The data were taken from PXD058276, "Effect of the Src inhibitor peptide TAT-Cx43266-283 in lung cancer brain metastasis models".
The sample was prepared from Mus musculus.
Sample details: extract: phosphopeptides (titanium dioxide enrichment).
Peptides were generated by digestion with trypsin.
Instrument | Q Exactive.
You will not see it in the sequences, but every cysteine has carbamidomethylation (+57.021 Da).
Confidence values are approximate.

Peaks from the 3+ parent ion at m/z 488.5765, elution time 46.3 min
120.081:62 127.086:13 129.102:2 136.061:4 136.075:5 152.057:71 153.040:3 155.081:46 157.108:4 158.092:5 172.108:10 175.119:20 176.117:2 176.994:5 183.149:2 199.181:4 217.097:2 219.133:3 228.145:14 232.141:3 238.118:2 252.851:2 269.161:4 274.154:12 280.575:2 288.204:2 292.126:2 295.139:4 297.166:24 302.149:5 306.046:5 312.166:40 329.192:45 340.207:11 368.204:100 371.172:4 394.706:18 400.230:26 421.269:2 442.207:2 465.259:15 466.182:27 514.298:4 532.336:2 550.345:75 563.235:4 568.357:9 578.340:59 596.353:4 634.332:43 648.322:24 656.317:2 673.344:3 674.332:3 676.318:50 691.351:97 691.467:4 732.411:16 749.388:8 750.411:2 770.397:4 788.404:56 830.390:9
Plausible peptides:
- RAS[Phospho]APLPGFSAPGR (0.99)
Mods: phosphorylation on S3 | Formula: C61H99N20O20P | Matched intensity: 75% | Cleavages seen: 10 of 13 | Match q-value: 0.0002 | Protein match: Heat shock protein beta-6 (Hspb6, Q5EBG6) | Measured neutral mass: 1462.708 Da | Order taken from the database: R1-A2, S3-A4, F9-S10
Matched peaks:
m/z 120.081: immonium F
m/z 127.086: internal-PG-CO
m/z 155.081: internal-PG
m/z 157.108: y1-H2O
m/z 158.092: y1-NH3
m/z 175.119: y1
m/z 228.145: b2
m/z 232.141: y2
m/z 297.166: b3-H3PO4
m/z 302.149: internal-PGF
m/z 312.166: y3-NH3
m/z 329.192: y3
m/z 368.204: b4-H3PO4
m/z 394.706: y8²⁺
m/z 400.230: y4
m/z 465.259: b5-H3PO4
m/z 466.182: b4
m/z 563.235: b5
m/z 578.340: b6-H3PO4
m/z 634.332: y6
m/z 648.322: a6
m/z 673.344: y7-H2O
m/z 674.332: y7-NH3
m/z 676.318: b6
m/z 691.351: y7
m/z 732.411: b8-H3PO4
m/z 770.397: y8-H2O
m/z 788.404: y8
m/z 830.390: b8